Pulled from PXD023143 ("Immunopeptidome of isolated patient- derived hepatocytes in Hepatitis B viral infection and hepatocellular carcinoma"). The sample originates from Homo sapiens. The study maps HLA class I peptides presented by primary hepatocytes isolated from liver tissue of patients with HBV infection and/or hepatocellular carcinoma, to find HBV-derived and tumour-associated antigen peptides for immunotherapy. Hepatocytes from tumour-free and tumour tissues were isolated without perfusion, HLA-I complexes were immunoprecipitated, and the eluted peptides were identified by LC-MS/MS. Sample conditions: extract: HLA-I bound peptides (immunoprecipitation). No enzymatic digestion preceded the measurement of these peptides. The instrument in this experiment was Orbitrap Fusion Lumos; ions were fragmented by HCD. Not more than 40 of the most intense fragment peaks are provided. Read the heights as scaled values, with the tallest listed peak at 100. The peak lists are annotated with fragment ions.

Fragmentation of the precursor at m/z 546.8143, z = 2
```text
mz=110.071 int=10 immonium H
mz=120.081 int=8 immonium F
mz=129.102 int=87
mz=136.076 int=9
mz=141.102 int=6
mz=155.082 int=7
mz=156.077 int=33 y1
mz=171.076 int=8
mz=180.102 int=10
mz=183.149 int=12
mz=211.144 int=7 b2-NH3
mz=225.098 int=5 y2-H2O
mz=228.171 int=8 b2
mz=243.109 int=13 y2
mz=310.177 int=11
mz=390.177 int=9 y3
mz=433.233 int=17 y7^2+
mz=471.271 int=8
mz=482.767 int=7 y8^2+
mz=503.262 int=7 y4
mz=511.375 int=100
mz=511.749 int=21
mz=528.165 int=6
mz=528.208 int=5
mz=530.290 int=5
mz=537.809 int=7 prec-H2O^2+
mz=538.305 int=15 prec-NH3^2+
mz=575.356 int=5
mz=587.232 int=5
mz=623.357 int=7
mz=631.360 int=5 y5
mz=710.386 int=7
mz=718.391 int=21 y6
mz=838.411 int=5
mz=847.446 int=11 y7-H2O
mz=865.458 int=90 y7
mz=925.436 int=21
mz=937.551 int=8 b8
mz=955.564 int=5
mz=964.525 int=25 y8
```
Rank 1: KVFSKIFSH
Match probability: 0.99
Modifications: none; Monoisotopic mass: 1091.6128 Da; Mass error: +1.2 ppm; Explained intensity: 47%; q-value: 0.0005; From protein: Cytochrome P450 26B1 (CYP26B1, Q9NR63); Stretches of unproven order: none